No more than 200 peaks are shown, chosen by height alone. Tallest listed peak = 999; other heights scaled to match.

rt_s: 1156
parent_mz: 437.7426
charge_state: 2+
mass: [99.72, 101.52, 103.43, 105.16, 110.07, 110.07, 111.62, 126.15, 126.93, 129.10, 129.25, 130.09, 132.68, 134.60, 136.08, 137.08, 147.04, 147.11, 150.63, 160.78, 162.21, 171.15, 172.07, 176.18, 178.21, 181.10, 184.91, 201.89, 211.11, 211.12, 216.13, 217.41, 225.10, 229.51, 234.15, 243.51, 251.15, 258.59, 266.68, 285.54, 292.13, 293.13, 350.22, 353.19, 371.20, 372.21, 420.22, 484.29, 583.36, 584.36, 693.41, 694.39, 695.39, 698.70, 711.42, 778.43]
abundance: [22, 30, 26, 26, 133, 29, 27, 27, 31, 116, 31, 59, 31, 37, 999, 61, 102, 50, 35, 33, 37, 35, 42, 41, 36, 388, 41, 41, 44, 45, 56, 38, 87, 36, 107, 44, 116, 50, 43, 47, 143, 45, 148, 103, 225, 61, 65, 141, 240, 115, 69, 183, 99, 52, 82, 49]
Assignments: H immonium = 110.07, y1-H2O = 129.10, y1-NH3 = 130.09, Y immonium = 136.08, Y immonium isotope = 137.08, y1 = 147.11, y2-H2O = 216.13, int. HS = 225.10, y2 = 234.15, int. LH = 251.15, b2 = 292.13, b2 isotope = 293.13, int. VLH = 350.22, y3-H2O = 353.19, y3 = 371.20, y3 isotope = 372.21, y4 = 484.29, y5 = 583.36, y5 isotope = 584.36, y6-H2O = 693.41, y6-NH3 = 694.39, y6-NH3 isotope = 695.39, y6 = 711.42
Possible peptides:
  YQVLHSK, 0.99
Modifications: none
Explained intensity: 67%
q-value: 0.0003
Taxon: Flavobacterium johnsoniae

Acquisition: The sample was obtained from Flavobacterium johnsoniae UW101. Recorded for this sample: strain: UW101; extract: SDS-PAGE gel bands, trypsin digest. The peptides come from proteins digested with trypsin. Instrument | Orbitrap Fusion Lumos.